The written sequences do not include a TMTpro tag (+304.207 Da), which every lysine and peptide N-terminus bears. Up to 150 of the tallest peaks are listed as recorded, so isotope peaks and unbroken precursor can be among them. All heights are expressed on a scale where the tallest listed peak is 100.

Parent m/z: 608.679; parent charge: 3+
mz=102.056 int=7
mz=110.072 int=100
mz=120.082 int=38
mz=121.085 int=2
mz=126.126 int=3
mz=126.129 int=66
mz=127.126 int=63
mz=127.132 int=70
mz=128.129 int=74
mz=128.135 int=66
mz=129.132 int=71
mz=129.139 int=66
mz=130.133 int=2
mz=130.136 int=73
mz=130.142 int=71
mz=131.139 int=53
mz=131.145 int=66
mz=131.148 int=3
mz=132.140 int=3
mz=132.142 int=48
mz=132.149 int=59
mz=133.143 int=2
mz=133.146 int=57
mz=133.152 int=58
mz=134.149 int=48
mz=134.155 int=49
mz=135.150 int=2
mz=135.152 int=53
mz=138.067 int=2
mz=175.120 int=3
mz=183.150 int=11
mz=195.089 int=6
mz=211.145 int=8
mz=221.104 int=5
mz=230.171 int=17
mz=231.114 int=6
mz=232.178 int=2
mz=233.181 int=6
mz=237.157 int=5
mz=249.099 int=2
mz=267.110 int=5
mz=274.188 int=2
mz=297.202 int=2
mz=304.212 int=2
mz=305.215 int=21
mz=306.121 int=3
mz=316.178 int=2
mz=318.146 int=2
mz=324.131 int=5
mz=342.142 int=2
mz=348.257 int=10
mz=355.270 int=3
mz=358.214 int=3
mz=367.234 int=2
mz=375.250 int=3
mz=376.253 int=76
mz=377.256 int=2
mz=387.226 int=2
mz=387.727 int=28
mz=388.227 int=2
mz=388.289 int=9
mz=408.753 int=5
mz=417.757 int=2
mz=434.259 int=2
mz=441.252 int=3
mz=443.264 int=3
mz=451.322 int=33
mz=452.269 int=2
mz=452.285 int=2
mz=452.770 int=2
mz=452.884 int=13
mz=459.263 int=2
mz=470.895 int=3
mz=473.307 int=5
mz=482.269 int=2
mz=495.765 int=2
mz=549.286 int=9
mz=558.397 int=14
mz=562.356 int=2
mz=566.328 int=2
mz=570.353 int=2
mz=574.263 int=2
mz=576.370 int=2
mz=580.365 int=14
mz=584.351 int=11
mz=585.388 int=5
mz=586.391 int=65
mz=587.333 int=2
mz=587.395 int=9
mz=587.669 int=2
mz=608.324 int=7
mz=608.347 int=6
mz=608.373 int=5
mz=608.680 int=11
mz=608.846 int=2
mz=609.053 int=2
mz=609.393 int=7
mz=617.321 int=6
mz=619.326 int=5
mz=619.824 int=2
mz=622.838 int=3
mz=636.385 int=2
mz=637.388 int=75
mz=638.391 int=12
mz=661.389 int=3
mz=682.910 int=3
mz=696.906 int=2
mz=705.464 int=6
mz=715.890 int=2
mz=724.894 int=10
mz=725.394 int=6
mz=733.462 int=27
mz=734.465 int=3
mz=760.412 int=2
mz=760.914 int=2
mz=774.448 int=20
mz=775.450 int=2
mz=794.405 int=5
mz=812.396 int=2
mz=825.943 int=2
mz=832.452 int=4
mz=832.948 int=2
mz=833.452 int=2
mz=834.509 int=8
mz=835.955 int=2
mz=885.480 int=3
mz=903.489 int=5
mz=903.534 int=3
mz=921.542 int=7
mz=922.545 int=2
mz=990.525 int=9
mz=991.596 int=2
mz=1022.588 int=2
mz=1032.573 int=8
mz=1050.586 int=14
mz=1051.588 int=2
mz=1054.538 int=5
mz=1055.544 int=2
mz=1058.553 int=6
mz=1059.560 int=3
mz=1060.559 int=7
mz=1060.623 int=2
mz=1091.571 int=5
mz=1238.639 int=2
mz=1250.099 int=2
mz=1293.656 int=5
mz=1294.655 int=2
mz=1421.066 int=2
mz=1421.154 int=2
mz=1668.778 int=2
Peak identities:
- 102.056: imm(E)
- 110.072: imm(H)
- 120.082: imm(F)
- 121.085: imm(F) 13C
- 126.126: reporter ion
- 126.129: reporter ion
- 127.126: reporter ion
- 127.132: reporter ion
- 128.129: reporter ion
- 128.135: reporter ion
- 129.132: reporter ion
- 129.139: reporter ion
- 130.133: reporter ion
- 130.136: reporter ion
- 130.142: reporter ion
- 131.139: reporter ion
- 131.145: reporter ion
- 131.148: reporter ion
- 132.140: reporter ion
- 132.142: reporter ion
- 132.149: reporter ion
- 133.143: reporter ion
- 133.146: reporter ion
- 133.152: reporter ion
- 134.149: reporter ion
- 134.155: reporter ion
- 135.150: reporter ion
- 135.152: reporter ion
- 183.150: internal PI-CO
- 195.089: internal HG
- 211.145: internal PI
- 249.099: internal EH-H2O
- 267.110: internal EH
- 305.215: whole tag
- 306.121: internal EHG-H2O
- 324.131: internal EHG
- 348.257: a1
- 358.214: internal PIF
- 376.253: b1
- 377.256: b1 13C
- 387.727: y4^2
- 388.227: y4^2 13C
- 451.322: y1
- 459.263: internal PIFT
- 473.307: b2
- 495.765: y6^2
- 558.397: a3
- 562.356: y2-H2O
- 580.365: y2
- 586.391: b3
- 587.395: b3 13C
- 608.680: p^3
- 622.838: b9^2
- 637.388: y3
- 638.391: y3 13C
- 705.464: a4
- 715.890: y10-H2O^2
- 724.894: y10^2
- 725.394: y10^2 13C
- 733.462: b4
- 734.465: b4 13C
- 774.448: y4
- 775.450: y4 13C
- 834.509: b5
- 885.480: y5-H2O
- 903.489: y5
- 903.534: b6-H2O
- 921.542: b6
- 922.545: b6 13C
- 990.525: y6
- 1022.588: a7
- 1032.573: b7-H2O
- 1050.586: b7
- 1051.588: b7 13C
- 1091.571: y7
- 1238.639: y8
Matches: {"APIFTSEHGEK": "99%"}
Modifications: only the fixed ones | Chemical formula: C70[13C]14H132N16[15N]4O24 | Backbone bonds with an ion: 10 of 10 | From protein: Cytoplasmic protein NCK2 (Nck2, O55033) | Residues: 362-372 | Organism: Mus musculus | Neutral mass: 1823.015 Da | Residues whose order the peaks leave open: none

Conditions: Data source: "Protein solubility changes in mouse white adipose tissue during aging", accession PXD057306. Sample: Mus musculus. Tissue fractions run on short SDS gels, in-gel trypsin digestion, 18-plex TMT labeling, pooling, basic pH reverse phase fractionation; nano C18 90 min gradient, Q Exactive HF data-dependent HCD MS/MS. Sample details: run type: fraction series; material: white adipose tissue; fraction: basic pH reverse phase fraction 34. Peptides were produced with trypsin as the protease. Fragment spectra were generated by HCD and measured on Q Exactive HF.